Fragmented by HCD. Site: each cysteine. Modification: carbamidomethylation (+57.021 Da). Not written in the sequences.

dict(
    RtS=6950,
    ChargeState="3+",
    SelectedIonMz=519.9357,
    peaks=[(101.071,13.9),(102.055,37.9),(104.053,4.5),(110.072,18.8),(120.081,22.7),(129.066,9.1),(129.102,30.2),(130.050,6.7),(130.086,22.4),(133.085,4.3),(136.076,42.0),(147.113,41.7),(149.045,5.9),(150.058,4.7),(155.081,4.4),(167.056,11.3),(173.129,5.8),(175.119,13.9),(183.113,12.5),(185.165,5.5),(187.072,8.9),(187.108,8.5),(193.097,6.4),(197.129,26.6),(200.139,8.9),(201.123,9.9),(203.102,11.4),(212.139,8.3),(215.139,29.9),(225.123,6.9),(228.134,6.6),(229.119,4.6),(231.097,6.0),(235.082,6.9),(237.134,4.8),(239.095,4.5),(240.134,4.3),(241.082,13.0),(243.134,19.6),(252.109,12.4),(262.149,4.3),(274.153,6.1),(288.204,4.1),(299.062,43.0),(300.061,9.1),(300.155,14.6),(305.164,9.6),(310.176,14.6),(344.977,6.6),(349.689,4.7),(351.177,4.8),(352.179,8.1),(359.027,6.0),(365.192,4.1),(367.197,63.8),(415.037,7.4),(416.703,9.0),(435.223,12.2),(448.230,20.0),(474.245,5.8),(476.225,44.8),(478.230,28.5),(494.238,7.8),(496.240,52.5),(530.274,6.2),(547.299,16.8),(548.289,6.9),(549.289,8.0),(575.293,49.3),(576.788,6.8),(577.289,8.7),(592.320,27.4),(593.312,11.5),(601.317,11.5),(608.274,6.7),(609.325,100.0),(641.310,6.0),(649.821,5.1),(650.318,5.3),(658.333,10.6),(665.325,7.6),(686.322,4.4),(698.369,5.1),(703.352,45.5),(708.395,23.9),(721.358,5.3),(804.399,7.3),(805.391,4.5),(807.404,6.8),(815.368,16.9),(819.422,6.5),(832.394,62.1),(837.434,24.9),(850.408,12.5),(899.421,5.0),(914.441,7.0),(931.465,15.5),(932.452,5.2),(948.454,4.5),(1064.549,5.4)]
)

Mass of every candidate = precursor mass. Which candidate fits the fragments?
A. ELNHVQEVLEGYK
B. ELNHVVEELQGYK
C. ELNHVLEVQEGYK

A
The b and y ion matches total 16 for A, 9 for B and 10 for C.

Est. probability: 99%
Identified fragments:
m/z 101.07: immonium Q
m/z 102.06: a1
m/z 110.07: immonium H
m/z 129.10: y1-18
m/z 130.09: y1-17
m/z 136.08: immonium Y
m/z 147.11: y1
m/z 187.07: int(EG)
m/z 200.14: int(LN-28)
m/z 201.12: int(EV-28)
m/z 215.14: a2
m/z 225.12: b2-18
m/z 228.13: int(LN)
m/z 229.12: int(EV)
m/z 237.13: int(HV)
m/z 243.13: b2
m/z 252.11: int(NH)
m/z 300.16: int(LEG)
m/z 305.16: y5^2+
m/z 310.18: y2
m/z 351.18: int(NHV)
m/z 352.18: b6-18^2+
m/z 365.19: int(LNH)
m/z 367.20: y3
m/z 416.70: b7-18^2+
m/z 474.25: y8-18^2+
m/z 476.23: b4-18
m/z 478.23: y4-18
m/z 494.24: b4
m/z 496.24: y4
m/z 575.29: b5-18
m/z 592.32: y10-18^2+
m/z 593.31: b5
m/z 601.32: y10^2+
m/z 609.33: y5
m/z 649.82: y11-17^2+
m/z 650.32: y11-17^2+ 13C
m/z 658.33: y11^2+
m/z 703.35: b6-18
m/z 708.40: y6
m/z 721.36: b6
m/z 819.42: y7-18
m/z 832.39: b7-18
m/z 837.43: y7
m/z 850.41: b7
m/z 931.47: b8-18
m/z 932.45: b8-17
m/z 948.45: y8-17
m/z 1064.55: y9